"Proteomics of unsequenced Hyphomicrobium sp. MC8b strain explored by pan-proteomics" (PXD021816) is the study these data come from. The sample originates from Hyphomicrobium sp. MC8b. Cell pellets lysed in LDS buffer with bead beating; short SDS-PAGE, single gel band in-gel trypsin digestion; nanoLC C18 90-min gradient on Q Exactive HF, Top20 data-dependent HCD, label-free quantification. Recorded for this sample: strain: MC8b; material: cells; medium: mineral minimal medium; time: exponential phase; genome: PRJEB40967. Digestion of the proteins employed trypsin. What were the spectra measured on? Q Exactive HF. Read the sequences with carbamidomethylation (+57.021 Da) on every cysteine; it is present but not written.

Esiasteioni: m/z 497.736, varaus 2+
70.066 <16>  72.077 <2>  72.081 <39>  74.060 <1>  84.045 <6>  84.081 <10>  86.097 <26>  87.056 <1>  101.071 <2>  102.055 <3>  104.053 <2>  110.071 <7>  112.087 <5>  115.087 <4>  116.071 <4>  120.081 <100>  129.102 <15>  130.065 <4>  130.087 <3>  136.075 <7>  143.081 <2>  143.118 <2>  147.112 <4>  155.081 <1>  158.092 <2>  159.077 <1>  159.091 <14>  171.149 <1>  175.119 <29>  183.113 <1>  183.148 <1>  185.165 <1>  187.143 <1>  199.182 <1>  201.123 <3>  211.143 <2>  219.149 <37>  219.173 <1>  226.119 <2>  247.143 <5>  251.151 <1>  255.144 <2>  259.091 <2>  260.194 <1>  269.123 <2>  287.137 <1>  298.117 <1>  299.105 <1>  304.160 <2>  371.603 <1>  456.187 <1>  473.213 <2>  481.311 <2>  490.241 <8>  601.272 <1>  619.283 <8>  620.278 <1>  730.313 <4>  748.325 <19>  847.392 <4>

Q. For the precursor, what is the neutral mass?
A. From (m/z − 1.00728) × 2 we get 993.457 Da.

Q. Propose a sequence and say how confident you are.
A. FVEEWER - 0.99

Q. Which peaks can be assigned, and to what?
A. imm V = 72.081 | imm E-H2O = 84.045 | imm E = 102.055 | imm R-NH3 = 112.087 | imm F = 120.081 | y(1)-NH3+ = 158.092 | imm W = 159.091 | y(1)+ = 175.119 | a(2)+ = 219.149 | b(2)+ = 247.143 | int EE = 259.091 | y(2)-NH3+ = 287.137 | y(2)+ = 304.160 | y(3)-NH3+ = 473.213 | y(3)+ = 490.241 | y(4)-H2O+ = 601.272 | y(4)+ = 619.283 | y(5)-H2O+ = 730.313 | y(5)+ = 748.325 | y(6)+ = 847.392

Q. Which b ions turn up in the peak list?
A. b2.